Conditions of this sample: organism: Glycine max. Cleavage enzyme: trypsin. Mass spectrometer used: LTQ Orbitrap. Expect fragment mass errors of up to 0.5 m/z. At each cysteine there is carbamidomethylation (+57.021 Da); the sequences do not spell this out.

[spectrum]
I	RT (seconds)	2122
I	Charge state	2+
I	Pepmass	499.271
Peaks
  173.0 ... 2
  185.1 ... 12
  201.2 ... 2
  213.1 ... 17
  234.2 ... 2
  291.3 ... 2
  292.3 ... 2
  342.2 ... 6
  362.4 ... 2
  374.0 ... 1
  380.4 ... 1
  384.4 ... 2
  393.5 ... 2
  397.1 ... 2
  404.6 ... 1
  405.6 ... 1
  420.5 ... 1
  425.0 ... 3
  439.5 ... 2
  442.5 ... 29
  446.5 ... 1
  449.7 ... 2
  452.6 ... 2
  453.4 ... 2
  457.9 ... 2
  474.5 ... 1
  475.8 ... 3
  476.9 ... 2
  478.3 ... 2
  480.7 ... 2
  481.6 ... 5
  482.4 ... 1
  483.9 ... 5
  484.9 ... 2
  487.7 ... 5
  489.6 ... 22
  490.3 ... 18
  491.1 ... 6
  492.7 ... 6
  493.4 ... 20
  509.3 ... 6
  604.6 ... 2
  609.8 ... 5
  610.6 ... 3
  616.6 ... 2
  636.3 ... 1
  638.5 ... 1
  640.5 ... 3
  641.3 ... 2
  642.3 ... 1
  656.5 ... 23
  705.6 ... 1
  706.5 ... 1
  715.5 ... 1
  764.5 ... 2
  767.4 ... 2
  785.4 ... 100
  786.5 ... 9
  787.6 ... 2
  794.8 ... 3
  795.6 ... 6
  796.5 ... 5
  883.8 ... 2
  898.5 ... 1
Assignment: VIEFFQSK (0.99)
Elemental formula: C48H72N10O13
Bonds covered: 5 of 7
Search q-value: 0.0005
Stretches of unproven order: F5-Q6, S7-K8
Annotated peaks:
509.3 → y4
656.5 → y5
785.4 → y6
393.5 → y6 2+
449.7 → y7 2+
213.1 → b2
342.2 → b3
764.5 → b6
185.1 → a2
490.3 → prec-H2O 2+
786.5 → y6 isotope